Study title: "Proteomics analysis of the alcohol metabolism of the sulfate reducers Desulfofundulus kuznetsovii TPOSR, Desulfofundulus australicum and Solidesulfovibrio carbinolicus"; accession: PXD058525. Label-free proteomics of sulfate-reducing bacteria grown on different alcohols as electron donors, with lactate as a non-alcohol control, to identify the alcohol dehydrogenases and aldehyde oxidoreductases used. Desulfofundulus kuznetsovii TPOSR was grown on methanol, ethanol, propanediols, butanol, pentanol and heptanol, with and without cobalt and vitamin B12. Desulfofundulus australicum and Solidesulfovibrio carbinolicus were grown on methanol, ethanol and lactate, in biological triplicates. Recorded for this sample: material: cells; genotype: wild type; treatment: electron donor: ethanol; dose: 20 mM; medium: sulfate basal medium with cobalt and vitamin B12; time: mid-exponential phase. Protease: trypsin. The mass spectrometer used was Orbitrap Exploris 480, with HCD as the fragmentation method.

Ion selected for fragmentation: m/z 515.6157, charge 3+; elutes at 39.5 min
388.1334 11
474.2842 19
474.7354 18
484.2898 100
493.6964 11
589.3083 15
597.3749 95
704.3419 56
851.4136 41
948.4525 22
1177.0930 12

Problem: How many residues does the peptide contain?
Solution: Length: 12 residues.

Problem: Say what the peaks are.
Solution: 474.2842 y(3), 474.7354 y(7)^2+, 484.2898 b(4), 589.3083 y(4), 597.3749 b(5), 704.3419 y(5), 851.4136 y(6), 948.4525 y(7)

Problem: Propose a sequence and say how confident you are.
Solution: RVLDLPFDDLWR
Confidence: 0.99

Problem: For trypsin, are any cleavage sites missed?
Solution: Missed sites: 1, after R1.

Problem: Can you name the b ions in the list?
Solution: b4 and b5.

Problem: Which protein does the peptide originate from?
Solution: Uncharacterized protein (C3Y92_01335, A0A4V0YQD8, Solidesulfovibrio carbinolicus), residues 209 to 220.